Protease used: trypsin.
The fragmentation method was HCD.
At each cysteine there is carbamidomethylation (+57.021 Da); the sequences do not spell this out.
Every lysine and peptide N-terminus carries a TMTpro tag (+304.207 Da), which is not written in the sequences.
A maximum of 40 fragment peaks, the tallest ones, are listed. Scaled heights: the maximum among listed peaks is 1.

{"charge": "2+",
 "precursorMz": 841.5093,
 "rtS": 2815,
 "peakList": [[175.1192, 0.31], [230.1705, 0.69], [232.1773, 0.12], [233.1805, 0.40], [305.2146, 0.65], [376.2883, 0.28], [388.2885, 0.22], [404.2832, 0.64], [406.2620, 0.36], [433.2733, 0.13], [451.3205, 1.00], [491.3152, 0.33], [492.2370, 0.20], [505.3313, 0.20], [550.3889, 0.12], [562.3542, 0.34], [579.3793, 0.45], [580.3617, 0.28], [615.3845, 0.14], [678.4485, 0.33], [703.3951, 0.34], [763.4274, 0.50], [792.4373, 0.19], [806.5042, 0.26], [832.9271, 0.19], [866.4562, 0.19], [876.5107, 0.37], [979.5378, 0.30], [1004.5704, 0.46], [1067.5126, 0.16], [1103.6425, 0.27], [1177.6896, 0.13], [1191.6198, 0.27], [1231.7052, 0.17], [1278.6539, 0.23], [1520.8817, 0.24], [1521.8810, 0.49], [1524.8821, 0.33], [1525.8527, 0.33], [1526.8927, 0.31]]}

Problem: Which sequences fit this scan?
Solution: TVGSNIQVQK (0.99)

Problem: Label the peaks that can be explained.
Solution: 451.3205 -> y1, 579.3793 -> y2, 678.4485 -> y3, 806.5042 -> y4, 1177.6896 -> y8, 406.2620 -> b1, 505.3313 -> b2, 562.3542 -> b3, 763.4274 -> b5, 876.5107 -> b6, 1004.5704 -> b7, 1103.6425 -> b8, 1231.7052 -> b9, 305.2146 -> whole tag

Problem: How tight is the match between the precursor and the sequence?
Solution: The error is +1.2 ppm relative to the theoretical m/z of 841.5083.

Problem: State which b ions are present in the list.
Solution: b1, b2, b3, b5, b6, b7, b8 and b9.

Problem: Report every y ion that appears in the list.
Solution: y1, y2, y3, y4 and y8.